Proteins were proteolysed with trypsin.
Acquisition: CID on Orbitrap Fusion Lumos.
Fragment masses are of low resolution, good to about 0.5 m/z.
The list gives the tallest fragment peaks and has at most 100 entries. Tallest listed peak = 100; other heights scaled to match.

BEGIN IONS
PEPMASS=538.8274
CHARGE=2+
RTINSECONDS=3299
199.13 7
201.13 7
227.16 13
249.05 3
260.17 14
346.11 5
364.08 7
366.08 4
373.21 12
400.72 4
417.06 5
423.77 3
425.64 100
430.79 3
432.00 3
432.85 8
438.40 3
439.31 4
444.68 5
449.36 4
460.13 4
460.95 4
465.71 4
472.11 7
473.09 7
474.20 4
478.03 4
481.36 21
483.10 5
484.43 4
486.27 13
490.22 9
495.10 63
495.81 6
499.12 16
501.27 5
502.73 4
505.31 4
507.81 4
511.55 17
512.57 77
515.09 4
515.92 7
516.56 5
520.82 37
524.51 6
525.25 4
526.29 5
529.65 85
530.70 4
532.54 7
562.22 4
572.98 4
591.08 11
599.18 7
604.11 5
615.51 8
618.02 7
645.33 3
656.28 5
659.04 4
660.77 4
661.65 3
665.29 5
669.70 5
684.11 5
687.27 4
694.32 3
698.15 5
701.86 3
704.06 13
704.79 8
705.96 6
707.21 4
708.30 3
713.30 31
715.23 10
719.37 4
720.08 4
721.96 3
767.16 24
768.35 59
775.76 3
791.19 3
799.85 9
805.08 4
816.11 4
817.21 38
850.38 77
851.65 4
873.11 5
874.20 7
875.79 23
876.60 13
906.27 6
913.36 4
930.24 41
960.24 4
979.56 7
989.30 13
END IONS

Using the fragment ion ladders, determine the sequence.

At charge 2+, a precursor m/z of 538.8274 gives a neutral mass of 1075.640 Da.

y-ion series, C-terminus onward, starting at 19.018 (water plus a proton):
y2 260.17: +241.15 = maybe K/Q + L/I; order not shown
y3 373.21: +113.04 = L/I
y4 486.27: +113.06 = L/I
y6 713.30: +227.03 = maybe A + R, or K/Q + V, or L/I + N; order not shown
y7 850.38: +137.08 = H
Mass difference, last y ion to MH+: 226.27 = maybe E + P, or L/I + L/I; order not shown

Reading the b ions from the N-terminus, with a proton (1.007) as the start:
b2 227.16: +226.15 = maybe E + P, or L/I + L/I; order not shown
b3 364.08: +136.92 = H
b4 478.03: +113.95 = N
b5 591.08: +113.05 = L/I
b6 704.06: +112.98 = L/I
b7 817.21: +113.15 = L/I
b8 930.24: +113.03 = L/I
From: last b ion; to: whole peptide (MH+ - H2O); difference: 128.40 = K/Q

Result: (226.15 Da)HNLLLL(K/Q), incomplete where a mass is shown. I and L are not distinguished.

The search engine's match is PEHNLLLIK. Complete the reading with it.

PE accounts for the 226.15 gap (calc. 226.095).
The whole peptide comes to 1075.639 Da, against 1075.640 measured.

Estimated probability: 99%
Identified fragments: 227.16 b2 | 260.17 y2 | 364.08 b3 | 373.21 y3 | 425.64 y7^2+ | 478.03 b4 | 481.36 y8-H2O^2+ | 486.27 y4 | 490.22 y8^2+ | 529.65 precursor-H2O^2+ | 591.08 b5 | 687.27 b6-NH3 | 704.06 b6 | 713.30 y6 | 817.21 b7 | 850.38 y7 | 913.36 b8-NH3 | 930.24 b8